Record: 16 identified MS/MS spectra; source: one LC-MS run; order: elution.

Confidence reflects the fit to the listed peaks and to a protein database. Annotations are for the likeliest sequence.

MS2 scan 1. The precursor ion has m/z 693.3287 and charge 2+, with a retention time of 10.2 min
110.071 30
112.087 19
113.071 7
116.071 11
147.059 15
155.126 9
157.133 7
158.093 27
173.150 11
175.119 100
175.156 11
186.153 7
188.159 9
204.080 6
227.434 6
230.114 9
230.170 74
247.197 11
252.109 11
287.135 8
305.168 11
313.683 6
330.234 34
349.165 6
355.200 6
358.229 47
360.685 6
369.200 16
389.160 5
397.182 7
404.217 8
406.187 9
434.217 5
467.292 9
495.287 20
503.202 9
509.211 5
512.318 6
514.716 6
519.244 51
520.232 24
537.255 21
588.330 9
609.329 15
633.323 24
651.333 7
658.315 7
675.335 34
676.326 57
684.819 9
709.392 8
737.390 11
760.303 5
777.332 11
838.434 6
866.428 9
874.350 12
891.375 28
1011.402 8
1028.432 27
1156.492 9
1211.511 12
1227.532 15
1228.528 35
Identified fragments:
175.119 y1
349.165 y2
406.187 y3
520.232 y4
777.332 y6
891.375 y7
1028.432 y8
514.716 y8++
358.229 b1
495.287 b2
609.329 b3
737.390 b4
369.200 b4++
866.428 b5
158.093 y1-NH3
389.160 y3-NH3
503.202 y4-NH3
760.303 y6-NH3
874.350 y7-NH3
1011.402 y8-NH3
360.685 b4-NH3++
330.234 a1
467.292 a2
709.392 a4
838.434 a5
684.819 p-NH3++
252.109 int HN
509.211 int HNQE
110.071 imm. H
112.087 imm. R-NH3
230.170 intact tag
Best candidate: [+229.1629]-QHNQENGC[+71.0371]R
Conf.: 90%

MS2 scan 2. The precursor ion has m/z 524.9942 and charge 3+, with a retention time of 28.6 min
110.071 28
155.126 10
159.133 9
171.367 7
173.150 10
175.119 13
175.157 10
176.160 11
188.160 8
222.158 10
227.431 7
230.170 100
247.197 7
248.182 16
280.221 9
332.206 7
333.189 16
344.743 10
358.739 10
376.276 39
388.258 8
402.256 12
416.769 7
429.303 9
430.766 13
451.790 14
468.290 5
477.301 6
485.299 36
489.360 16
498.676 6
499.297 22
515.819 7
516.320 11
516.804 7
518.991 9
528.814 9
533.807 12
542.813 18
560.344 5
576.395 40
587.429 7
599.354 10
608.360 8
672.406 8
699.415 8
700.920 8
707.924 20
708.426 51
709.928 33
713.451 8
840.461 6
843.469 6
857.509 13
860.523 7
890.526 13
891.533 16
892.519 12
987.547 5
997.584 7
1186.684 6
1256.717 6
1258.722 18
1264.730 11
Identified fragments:
376.276 y1
489.360 y2
576.395 y3
713.451 y4
857.509 y6
587.429 b1
358.739 b2++
402.256 b3++
860.523 b4
430.766 b4++
997.584 b5
499.297 b5++
542.813 b6++
599.354 b7++
533.807 b6-H2O++
518.991 p-H2O+++
110.071 imm. H
230.170 intact tag
Best candidate: [TMT6plex]-K[TMT6plex]ESGHSLK[TMT6plex]
Conf.: 99%
Stretches of unproven order: none

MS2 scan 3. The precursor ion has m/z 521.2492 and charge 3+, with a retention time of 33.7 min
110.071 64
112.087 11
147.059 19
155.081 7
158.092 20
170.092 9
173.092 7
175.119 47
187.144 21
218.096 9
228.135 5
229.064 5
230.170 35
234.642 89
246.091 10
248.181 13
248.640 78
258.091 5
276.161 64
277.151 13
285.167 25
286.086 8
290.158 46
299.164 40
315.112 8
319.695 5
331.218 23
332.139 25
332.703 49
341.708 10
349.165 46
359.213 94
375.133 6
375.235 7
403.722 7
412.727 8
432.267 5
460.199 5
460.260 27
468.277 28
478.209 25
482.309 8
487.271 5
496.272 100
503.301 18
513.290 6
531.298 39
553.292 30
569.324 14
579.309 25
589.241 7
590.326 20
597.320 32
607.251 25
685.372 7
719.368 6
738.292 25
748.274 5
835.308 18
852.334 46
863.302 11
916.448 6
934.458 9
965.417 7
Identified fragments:
175.119 y1
349.165 y2
478.209 y3
607.251 y4
738.292 y5
852.334 y6
965.417 y7
359.213 b1
496.272 b2
248.640 b2++
597.320 b3
299.164 b3++
412.727 b5++
158.092 y1-NH3
332.139 y2-NH3
460.199 y3-H2O
589.241 y4-H2O
835.308 y6-NH3
579.309 b3-H2O
290.158 b3-H2O++
403.722 b5-H2O++
331.218 a1
468.277 a2
569.324 a3
218.096 int NM-CO
228.135 int IN
246.091 int NM
375.133 int NME
110.071 imm. H
112.087 imm. R-NH3
230.170 intact tag
Best candidate: [+229.1629]-EHTINMEEC[+71.0371]R
Conf.: 90%

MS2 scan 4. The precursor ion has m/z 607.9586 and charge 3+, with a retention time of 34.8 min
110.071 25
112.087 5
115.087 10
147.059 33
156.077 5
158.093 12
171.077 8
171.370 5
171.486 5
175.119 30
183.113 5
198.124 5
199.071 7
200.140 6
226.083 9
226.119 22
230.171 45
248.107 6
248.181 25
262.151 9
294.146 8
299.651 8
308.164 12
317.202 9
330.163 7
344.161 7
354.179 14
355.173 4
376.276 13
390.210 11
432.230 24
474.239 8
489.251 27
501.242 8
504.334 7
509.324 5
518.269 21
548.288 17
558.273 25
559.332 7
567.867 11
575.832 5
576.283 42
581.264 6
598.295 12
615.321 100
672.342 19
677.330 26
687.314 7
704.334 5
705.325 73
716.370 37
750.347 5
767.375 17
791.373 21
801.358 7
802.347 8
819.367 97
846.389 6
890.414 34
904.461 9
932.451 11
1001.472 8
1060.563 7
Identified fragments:
175.119 y1
262.151 y2
390.210 y3
518.269 y4
615.321 y5
308.164 y5++
716.370 y6
890.414 y7
317.202 b1
432.230 b2
489.251 b3
576.283 b4
705.325 b5
819.367 b6
932.451 b7
158.093 y1-NH3
501.242 y4-NH3
598.295 y5-NH3
299.651 y5-NH3++
558.273 b4-H2O
687.314 b5-H2O
801.358 b6-H2O
802.347 b6-NH3
548.288 a4
677.330 a5
791.373 a6
904.461 a7
198.124 int PQ-CO
226.119 int PQ
354.179 int PQQ
112.087 imm. R-NH3
230.171 intact tag
Best candidate: [+229.1629]-SDGSENLC[+71.0371]TPQQSR
Conf.: 90%

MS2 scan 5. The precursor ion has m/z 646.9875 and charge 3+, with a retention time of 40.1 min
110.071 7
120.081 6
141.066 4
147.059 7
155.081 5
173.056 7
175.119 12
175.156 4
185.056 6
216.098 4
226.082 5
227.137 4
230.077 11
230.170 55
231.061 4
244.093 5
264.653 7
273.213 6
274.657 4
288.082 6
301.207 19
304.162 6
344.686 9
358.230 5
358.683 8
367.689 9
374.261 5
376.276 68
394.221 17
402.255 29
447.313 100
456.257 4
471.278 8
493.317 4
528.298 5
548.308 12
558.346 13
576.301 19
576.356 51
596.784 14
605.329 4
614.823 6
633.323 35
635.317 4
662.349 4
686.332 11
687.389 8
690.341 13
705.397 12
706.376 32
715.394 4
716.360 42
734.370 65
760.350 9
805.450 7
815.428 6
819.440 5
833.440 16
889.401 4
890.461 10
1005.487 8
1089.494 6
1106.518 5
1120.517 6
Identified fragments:
376.276 y1
447.313 y2
576.356 y3
705.397 y4
819.440 y5
1106.518 y8
301.207 b1
402.255 b2
576.301 b3
633.323 b4
734.370 b5
833.440 b6
890.461 b7
1005.487 b8
1120.517 b9
558.346 y3-H2O
687.389 y4-H2O
344.686 y4-NH3++
1089.494 y8-NH3
760.350 y12-H2O++
716.360 b5-H2O
815.428 b6-H2O
273.213 a1
374.261 a2
548.308 a3
605.329 a4
706.376 a5
173.056 int GD
216.098 int NE-CO
226.082 int NE-H2O
230.077 int DN
231.061 int DD
244.093 int NE
288.082 int GDD
230.170 intact tag
Best candidate: [+229.1629]-ATC[+71.0371]GTVGDDNEEAK[+229.1629]
Conf.: 90%

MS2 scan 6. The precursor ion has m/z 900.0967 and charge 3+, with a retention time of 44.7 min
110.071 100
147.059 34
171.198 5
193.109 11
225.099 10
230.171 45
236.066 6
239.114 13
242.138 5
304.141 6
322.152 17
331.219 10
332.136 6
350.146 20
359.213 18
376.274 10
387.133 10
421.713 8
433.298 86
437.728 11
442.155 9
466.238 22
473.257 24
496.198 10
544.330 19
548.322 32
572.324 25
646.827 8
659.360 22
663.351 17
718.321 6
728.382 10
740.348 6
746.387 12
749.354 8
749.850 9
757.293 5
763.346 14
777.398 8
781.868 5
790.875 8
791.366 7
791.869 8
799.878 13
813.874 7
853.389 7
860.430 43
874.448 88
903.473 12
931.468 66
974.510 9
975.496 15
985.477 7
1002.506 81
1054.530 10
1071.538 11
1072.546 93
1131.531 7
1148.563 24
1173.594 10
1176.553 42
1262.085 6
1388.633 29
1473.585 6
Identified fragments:
376.274 y1
433.298 y2
548.322 y3
663.351 y4
777.398 y5
874.448 y6
437.728 y6++
975.496 y7
1072.546 y8
1173.594 y9
359.213 b1
473.257 b2
572.324 b3
659.360 b4
746.387 b5
860.430 b6
931.468 b7
1002.506 b8
1176.553 b9
1388.633 b11
763.346 b12++
813.874 b13++
1054.530 y8-H2O
646.827 y10-H2O++
728.382 b5-H2O
985.477 b8-NH3
853.389 b14-H2O++
331.219 a1
544.330 a3
903.473 a7
974.510 a8
1148.563 a9
239.114 int HT
350.146 int PDH
387.133 int C[+71.0371]PD
442.155 int PNDD
110.071 imm. H
230.171 intact tag
Best candidate: [+229.1629]-ENVSSNAAC[+71.0371]PDHTPTPNDDGK[+229.1629]
Conf.: 90%

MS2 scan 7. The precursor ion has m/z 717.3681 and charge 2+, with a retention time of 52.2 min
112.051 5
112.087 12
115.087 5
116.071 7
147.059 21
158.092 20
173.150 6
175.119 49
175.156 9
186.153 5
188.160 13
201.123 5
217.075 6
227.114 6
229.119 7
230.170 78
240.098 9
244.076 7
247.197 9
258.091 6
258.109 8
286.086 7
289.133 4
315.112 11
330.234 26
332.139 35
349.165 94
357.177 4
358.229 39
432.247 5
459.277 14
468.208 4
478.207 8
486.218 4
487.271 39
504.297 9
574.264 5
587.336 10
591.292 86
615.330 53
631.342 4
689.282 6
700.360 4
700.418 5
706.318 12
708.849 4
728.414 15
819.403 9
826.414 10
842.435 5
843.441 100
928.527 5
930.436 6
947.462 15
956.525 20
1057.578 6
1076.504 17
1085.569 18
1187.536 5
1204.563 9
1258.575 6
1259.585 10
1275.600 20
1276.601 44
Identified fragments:
175.119 y1
349.165 y2
478.207 y3
591.292 y4
706.318 y5
819.403 y6
947.462 y7
1076.504 y8
358.229 b1
487.271 b2
615.330 b3
728.414 b4
843.441 b5
956.525 b6
1085.569 b7
158.092 y1-NH3
332.139 y2-NH3
574.264 y4-NH3
930.436 y7-NH3
826.414 b5-NH3
330.234 a1
459.277 a2
587.336 a3
700.418 a4
928.527 a6
1057.578 a7
708.849 p-NH3++
201.123 int ID-CO
229.119 int ID
240.098 int EQ-H2O
258.109 int EQ
357.177 int QID
486.218 int EQID
112.087 imm. R-NH3
230.170 intact tag
Best candidate: [+229.1629]-QEQIDLEC[+71.0371]R
Conf.: 90%

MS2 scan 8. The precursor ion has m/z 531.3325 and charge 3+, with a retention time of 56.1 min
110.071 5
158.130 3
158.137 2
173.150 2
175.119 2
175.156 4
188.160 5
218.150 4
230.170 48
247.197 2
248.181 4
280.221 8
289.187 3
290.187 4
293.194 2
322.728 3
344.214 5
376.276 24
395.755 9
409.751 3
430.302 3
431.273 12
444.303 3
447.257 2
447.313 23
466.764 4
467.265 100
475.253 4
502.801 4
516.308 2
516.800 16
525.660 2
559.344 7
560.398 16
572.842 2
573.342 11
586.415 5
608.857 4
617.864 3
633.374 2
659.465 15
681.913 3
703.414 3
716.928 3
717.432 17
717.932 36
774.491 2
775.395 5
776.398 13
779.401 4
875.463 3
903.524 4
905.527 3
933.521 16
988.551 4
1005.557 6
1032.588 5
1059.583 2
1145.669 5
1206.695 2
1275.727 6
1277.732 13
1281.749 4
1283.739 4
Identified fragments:
376.276 y1
447.313 y2
560.398 y3
659.465 y4
774.491 y5
1005.557 y7
322.728 b2++
409.751 b3++
933.521 b4
467.265 b4++
1032.588 b5
516.800 b5++
1145.669 b6
573.342 b6++
608.857 b7++
905.527 a4
525.660 p-NH3+++
230.170 intact tag
Best candidate: [+229.1629]-K[+229.1629]GC[+71.0371]DVLAK[+229.1629]
Conf.: 90%

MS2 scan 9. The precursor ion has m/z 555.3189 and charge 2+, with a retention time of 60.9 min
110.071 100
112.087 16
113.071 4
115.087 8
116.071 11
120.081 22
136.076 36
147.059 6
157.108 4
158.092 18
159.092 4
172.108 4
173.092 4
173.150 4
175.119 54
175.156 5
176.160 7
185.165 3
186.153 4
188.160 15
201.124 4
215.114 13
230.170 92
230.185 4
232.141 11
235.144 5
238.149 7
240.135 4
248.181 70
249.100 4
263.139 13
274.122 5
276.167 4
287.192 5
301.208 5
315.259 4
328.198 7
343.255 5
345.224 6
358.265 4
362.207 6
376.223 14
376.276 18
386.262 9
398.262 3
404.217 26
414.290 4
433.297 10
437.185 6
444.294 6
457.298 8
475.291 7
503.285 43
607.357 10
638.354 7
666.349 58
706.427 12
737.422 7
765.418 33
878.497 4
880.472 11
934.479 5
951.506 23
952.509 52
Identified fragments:
175.119 y1
232.141 y2
345.224 y3
444.294 y4
607.357 y5
706.427 y6
404.217 b1
503.285 b2
666.349 b3
765.418 b4
878.497 b5
157.108 y1-H2O
158.092 y1-NH3
215.114 y2-NH3
328.198 y3-NH3
376.223 a1
475.291 a2
638.354 a3
737.422 a4
362.207 int VYV
112.087 imm. R-NH3
136.076 imm. Y
230.170 intact tag
Best candidate: [+229.1629]-C[+71.0371]VYVIGR
Conf.: 90%

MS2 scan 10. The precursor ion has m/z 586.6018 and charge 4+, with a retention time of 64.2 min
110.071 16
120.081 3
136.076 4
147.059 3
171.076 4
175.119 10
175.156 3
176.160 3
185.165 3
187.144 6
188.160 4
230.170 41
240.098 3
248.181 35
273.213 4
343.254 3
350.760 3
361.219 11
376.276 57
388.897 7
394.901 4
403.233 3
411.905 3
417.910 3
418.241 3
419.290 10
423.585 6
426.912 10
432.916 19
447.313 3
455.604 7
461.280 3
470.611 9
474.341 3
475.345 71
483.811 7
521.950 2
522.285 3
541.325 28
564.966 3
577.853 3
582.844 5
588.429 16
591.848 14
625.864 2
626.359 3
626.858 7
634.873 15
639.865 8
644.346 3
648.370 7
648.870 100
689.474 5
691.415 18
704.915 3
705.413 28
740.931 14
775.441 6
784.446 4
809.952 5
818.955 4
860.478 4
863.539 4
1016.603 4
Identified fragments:
376.276 y1
475.345 y2
588.429 y3
689.474 y4
863.539 y6
343.254 b1
350.760 b2++
419.290 b3++
483.811 b4++
541.325 b5++
361.219 b5+++
591.848 b6++
394.901 b6+++
648.870 b7++
432.916 b7+++
705.413 b8++
470.611 b8+++
740.931 b9++
784.446 b10++
582.844 b6-H2O++
639.865 b7-H2O++
775.441 b10-H2O++
818.955 b11-H2O++
110.071 imm. H
230.170 intact tag
Best candidate: [TMT6plex]-LK[TMT6plex]HEDTNLASSTIVK[TMT6plex]
Conf.: 99%
Stretches of unproven order: none

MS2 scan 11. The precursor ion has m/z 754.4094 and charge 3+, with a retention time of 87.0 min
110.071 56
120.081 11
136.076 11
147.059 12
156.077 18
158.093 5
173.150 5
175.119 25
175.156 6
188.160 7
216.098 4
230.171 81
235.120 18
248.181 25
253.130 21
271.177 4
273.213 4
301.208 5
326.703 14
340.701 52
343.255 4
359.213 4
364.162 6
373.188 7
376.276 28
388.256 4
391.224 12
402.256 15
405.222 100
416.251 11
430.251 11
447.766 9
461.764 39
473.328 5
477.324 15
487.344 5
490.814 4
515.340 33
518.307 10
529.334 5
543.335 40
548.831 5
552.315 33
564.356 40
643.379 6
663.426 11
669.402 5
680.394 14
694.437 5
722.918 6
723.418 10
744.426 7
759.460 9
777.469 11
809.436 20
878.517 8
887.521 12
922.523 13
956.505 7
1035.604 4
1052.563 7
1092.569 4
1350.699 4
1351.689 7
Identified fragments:
376.276 y1
477.324 y2
564.356 y3
663.426 y4
777.469 y5
878.517 y6
1052.563 y7
359.213 b1
430.251 b2
543.335 b3
680.394 b4
340.701 b4++
809.436 b5
405.222 b5++
922.523 b6
461.764 b6++
1035.604 b7
518.307 b7++
759.460 y5-H2O
402.256 a2
515.340 a3
216.098 int TN
110.071 imm. H
230.171 intact tag
Best candidate: [+229.1629]-EALHELLC[+71.0371]C[+71.0371]TNVSTK[+229.1629]
Conf.: 90%

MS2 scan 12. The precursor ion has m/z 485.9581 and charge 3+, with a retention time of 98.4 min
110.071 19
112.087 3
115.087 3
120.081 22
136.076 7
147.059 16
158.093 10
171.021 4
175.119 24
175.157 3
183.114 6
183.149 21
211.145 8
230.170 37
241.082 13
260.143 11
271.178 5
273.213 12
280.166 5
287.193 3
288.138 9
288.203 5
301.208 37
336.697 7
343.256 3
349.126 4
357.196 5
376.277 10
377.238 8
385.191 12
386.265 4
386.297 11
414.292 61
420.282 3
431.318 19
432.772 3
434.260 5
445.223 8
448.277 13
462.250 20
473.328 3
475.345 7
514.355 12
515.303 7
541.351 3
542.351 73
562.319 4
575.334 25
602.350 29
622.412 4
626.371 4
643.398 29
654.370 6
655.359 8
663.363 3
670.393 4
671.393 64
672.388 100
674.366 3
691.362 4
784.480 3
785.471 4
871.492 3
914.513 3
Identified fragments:
175.119 y1
288.203 y2
462.250 y3
575.334 y4
672.388 y5
336.697 y5++
785.471 y6
914.513 y7
301.208 b1
414.292 b2
542.351 b3
671.393 b4
784.480 b5
158.093 y1-NH3
271.178 y2-NH3
445.223 y3-NH3
655.359 y5-NH3
654.370 b4-NH3
273.213 a1
386.297 a2
514.355 a3
643.398 a4
183.149 int LP-CO
211.145 int LP
260.143 int LC[+71.0371]-CO
288.138 int LC[+71.0371]
385.191 int PLC[+71.0371]
112.087 imm. R-NH3
230.170 intact tag
Best candidate: [+229.1629]-ALQELPLC[+71.0371]LR
Conf.: 90%

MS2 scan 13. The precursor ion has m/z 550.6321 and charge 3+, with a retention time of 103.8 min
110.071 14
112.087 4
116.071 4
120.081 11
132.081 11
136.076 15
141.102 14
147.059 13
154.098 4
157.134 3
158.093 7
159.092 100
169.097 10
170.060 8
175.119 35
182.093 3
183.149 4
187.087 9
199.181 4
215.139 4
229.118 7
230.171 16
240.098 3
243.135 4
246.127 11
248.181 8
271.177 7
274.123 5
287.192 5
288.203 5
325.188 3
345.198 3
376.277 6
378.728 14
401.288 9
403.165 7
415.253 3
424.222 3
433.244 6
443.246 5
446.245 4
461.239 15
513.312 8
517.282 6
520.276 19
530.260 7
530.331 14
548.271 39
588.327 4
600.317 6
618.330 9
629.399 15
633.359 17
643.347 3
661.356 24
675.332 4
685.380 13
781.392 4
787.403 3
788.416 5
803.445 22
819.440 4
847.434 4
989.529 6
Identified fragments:
175.119 y1
288.203 y2
401.288 y3
530.331 y4
629.399 y5
803.445 y6
989.529 y7
287.192 b1
461.239 b2
548.271 b3
661.356 b4
847.434 b5
158.093 y1-NH3
271.177 y2-NH3
530.260 b3-H2O
643.347 b4-H2O
433.244 a2
520.276 a3
633.359 a4
819.440 a5
215.139 int EL-CO
229.118 int VE
243.135 int EL
246.127 int C[+71.0371]V-CO
274.123 int C[+71.0371]V
403.165 int C[+71.0371]VE
112.087 imm. R-NH3
159.092 imm. W
230.171 intact tag
Best candidate: [+229.1629]-GC[+71.0371]SLWC[+71.0371]VELIR
Conf.: 90%

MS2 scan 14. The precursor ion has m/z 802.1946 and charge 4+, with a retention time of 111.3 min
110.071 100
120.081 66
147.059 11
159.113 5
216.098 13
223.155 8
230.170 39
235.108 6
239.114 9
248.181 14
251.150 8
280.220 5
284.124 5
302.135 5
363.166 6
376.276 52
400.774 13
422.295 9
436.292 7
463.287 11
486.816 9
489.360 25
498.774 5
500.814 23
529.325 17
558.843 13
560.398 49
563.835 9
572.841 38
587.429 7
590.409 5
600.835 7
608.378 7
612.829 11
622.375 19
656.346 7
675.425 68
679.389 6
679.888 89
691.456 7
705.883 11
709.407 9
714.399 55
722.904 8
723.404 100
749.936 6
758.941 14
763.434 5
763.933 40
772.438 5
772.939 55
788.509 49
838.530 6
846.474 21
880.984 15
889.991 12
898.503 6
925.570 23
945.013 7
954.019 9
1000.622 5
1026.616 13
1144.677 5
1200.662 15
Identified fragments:
376.276 y1
489.360 y2
560.398 y3
675.425 y4
788.509 y5
925.570 y6
463.287 y6++
1026.616 y7
1200.662 y8
600.835 y8++
714.399 y10++
880.984 y13++
587.429 b1
400.774 b3++
436.292 b4++
1000.622 b5
500.814 b5++
529.325 b6++
1144.677 b7
572.841 b7++
622.375 b8++
679.888 b9++
723.404 b10++
772.939 b11++
846.474 b12++
889.991 b13++
954.019 b14++
705.883 y10-NH3++
563.835 b7-H2O++
763.933 b11-H2O++
945.013 b14-H2O++
216.098 int SQ
223.155 int HL-CO
235.108 int FS
239.114 int TH
251.150 int HL
284.124 int SVD-H2O
302.135 int SVD
363.166 int FSQ
110.071 imm. H
120.081 imm. F
230.170 intact tag
Best candidate: [+229.1629]-K[+229.1629]VNAEGSVDSVFSQVC[+71.0371]THLDALK[+229.1629]
Conf.: 90%

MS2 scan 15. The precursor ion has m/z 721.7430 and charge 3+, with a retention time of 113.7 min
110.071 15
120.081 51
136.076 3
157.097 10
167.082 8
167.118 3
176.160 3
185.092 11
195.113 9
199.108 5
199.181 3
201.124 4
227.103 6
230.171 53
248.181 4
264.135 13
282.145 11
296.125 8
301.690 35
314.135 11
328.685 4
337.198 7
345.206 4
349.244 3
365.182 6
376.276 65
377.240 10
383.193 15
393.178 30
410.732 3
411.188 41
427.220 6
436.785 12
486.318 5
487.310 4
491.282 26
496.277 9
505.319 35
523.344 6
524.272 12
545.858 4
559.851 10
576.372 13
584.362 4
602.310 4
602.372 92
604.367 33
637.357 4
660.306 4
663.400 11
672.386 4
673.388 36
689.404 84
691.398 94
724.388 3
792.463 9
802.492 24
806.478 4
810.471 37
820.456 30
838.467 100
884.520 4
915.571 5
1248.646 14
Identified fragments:
376.276 y1
505.319 y2
602.372 y3
301.690 y3++
689.404 y4
345.206 y4++
802.492 y5
915.571 y6
377.240 b1
491.282 b2
604.367 b3
691.398 b4
838.467 b5
1248.646 b9
487.310 y2-H2O
584.362 y3-H2O
673.388 b4-H2O
820.456 b5-H2O
349.244 a1
576.372 a3
663.400 a4
810.471 a5
157.097 int PS-CO
167.082 int PS-H2O
167.118 int PP-CO
185.092 int PS
195.113 int PP
199.108 int PE-CO
201.124 int LS
227.103 int PE
264.135 int PPS-H2O
282.145 int PPS
296.125 int PSE-H2O
314.135 int PSE
411.188 int PPSE
427.220 int PSEI
524.272 int PPSEI
637.357 int PPSEII
120.081 imm. F
230.171 intact tag
Best candidate: [TMT6plex]-FNLSFPPSEIISPEK[TMT6plex]
Conf.: 99%
Stretches of unproven order: P6-E9

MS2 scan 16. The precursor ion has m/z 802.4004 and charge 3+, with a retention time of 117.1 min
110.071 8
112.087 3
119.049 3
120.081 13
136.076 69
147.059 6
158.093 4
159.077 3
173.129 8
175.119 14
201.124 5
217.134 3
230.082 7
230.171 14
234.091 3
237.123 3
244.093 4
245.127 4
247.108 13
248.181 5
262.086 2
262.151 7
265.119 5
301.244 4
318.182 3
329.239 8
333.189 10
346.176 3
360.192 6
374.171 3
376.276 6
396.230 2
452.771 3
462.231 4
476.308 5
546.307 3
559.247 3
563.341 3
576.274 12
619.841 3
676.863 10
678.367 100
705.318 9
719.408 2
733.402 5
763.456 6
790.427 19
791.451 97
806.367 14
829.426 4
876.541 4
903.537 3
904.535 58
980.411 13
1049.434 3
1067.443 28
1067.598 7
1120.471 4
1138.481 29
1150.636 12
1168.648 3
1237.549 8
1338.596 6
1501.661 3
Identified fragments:
175.119 y1
262.151 y2
333.189 y3
462.231 y4
576.274 y5
705.318 y6
806.367 y7
980.411 y8
1067.443 y9
1138.481 y10
1237.549 y11
1338.596 y12
1501.661 y13
329.239 b1
476.308 b2
563.341 b3
678.367 b4
791.451 b5
904.535 b6
1067.598 b7
1168.648 b8
158.093 y1-NH3
245.127 y2-NH3
559.247 y5-NH3
1049.434 y9-H2O
1120.471 y10-H2O
1150.636 b8-H2O
301.244 a1
763.456 a5
876.541 a6
159.077 int AS
173.129 int TV-CO
201.124 int TV
234.091 int SC[+71.0371]-CO
237.123 int YT-CO
244.093 int EN
247.108 int YT-H2O
262.086 int SC[+71.0371]
265.119 int YT
112.087 imm. R-NH3
120.081 imm. F
136.076 imm. Y
230.171 intact tag
Best candidate: [+229.1629]-VFSDIIYTVASC[+71.0371]TENEASR
Conf.: 90%

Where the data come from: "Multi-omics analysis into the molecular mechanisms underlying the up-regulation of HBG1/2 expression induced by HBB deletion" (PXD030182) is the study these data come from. Sampled organism(s): Homo sapiens. Proteins were subjected to digestion with trypsin. Instrument used: LTQ Orbitrap. Fragmentation used: HCD.